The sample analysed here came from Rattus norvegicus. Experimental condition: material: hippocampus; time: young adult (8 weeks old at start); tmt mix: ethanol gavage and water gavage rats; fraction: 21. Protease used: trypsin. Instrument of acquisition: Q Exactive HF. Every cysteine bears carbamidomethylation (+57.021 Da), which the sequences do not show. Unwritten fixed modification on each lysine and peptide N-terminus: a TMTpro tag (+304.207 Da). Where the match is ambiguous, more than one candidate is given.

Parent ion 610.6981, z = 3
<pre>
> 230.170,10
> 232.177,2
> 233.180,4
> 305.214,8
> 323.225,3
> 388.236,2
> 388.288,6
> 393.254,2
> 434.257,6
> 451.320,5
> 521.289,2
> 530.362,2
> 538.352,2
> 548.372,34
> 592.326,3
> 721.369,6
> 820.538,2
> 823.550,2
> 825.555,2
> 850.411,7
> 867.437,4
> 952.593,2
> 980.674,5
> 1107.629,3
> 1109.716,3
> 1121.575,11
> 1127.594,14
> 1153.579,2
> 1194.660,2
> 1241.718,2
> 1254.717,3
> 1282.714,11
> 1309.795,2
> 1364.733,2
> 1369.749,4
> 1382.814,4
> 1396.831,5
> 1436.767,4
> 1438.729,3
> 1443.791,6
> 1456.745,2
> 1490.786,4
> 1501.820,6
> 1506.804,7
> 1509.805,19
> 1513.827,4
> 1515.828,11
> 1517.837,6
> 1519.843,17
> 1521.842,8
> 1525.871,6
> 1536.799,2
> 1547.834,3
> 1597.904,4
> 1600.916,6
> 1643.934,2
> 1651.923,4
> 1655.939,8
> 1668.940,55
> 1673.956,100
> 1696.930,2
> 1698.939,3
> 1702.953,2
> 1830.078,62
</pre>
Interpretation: ESAEEKPK [0.99]
Calculated mass: 1829.0716 Da
Share of listed intensity explained: 30%
Organism: Rattus norvegicus
Order taken from the database: none
Peak labels: precursor (1830.08), y2 (548.37), b6 (1282.71), whole tag (305.21), b5 (850.41), b1 (434.26), b4 (721.37), y1 (451.32), y7 (1396.83), y3 (980.67), a6 (1254.72), y4 (1109.72), b3 (592.33), b2 (521.29), y2-H2O (530.36), y6 (1309.80)